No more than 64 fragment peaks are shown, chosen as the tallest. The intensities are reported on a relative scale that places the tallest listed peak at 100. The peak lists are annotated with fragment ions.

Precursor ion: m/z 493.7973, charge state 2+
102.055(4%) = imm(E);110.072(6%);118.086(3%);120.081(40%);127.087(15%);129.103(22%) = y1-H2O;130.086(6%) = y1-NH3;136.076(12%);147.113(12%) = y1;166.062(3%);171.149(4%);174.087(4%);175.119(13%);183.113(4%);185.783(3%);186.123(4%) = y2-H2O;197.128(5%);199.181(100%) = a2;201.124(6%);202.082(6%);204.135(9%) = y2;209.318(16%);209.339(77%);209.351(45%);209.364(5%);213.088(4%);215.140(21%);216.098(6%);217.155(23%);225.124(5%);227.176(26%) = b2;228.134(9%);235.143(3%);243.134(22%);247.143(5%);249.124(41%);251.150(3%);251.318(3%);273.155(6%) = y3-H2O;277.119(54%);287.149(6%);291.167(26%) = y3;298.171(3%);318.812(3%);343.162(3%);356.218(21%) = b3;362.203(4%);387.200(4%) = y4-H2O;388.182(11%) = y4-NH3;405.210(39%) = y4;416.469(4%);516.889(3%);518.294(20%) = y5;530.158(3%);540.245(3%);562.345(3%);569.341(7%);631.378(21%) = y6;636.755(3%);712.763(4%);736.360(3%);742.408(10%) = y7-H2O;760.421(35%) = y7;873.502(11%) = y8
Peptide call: ILELINSGK (0.99)
Modified residues: none; Theoretical neutral mass: 985.5808 Da; Share of listed intensity explained: 43%; Cleavages seen: 8 of 8; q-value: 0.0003; Precursor neutral mass: 985.580 Da

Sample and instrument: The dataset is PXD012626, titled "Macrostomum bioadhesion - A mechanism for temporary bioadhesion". The specimen is from Macrostomum lignano. Sample details: strain: DV1. Proteolysis: trypsin. Spectra were recorded on Q Exactive using HCD fragmentation.